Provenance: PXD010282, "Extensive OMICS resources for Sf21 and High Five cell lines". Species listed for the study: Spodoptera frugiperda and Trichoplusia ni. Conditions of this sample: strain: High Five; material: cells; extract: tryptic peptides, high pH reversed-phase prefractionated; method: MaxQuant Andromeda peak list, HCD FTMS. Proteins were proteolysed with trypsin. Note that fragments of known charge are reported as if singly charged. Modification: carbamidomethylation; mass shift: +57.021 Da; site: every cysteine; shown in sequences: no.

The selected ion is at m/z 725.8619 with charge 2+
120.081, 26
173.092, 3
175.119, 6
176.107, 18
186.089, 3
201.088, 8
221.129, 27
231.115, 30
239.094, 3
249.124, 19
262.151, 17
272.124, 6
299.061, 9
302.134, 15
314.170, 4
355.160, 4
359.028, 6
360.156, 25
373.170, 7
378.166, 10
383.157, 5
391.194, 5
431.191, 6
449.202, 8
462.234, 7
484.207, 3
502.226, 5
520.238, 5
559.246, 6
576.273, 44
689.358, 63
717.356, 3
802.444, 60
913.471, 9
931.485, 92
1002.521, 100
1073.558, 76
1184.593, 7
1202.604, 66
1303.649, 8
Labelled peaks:
| m/z | ion |
|---|---|
| 1002.521 | y9 |
| 931.485 | y8 |
| 1073.558 | y10 |
| 1202.604 | y11 |
| 689.358 | y6 |
| 802.444 | y7 |
| 576.273 | y5 |
| 231.115 | b2-H2O |
| 221.129 | a2 |
| 120.081 | imm(F) |
| 360.156 | b3-H2O |
| 249.124 | b2 |
| 262.151 | y2 |
| 302.134 | internal-TEA |
| 378.166 | b3 |
| 913.471 | y8-H2O |
| 201.088 | internal-EA |
| 1303.649 | y12 |
| 449.202 | b4 |
| 373.170 | internal-TEAA |
| 462.234 | y4 |
| 1184.593 | y11-H2O |
| 559.246 | y5-NH3 |
| 175.119 | y1 |
| 431.191 | b4-H2O |
| 272.124 | internal-EAA |
| 502.226 | b5-H2O |
| 391.194 | y3 |
| 520.238 | b5 |
| 314.170 | internal-AEL |
| 186.089 | internal-NA |
| 173.092 | internal-EA-CO |
| 717.356 | precursor-NH3²⁺ |
Best hit: FTEAAELINAESR
Conf.: secure
Modifications: none; Formula: C62H99N17O23; Precursor mass error: -0.5 ppm; Intensity explained: 94%; Cleavages seen: 12 of 12; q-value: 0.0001; Neutral mass: 1449.709 Da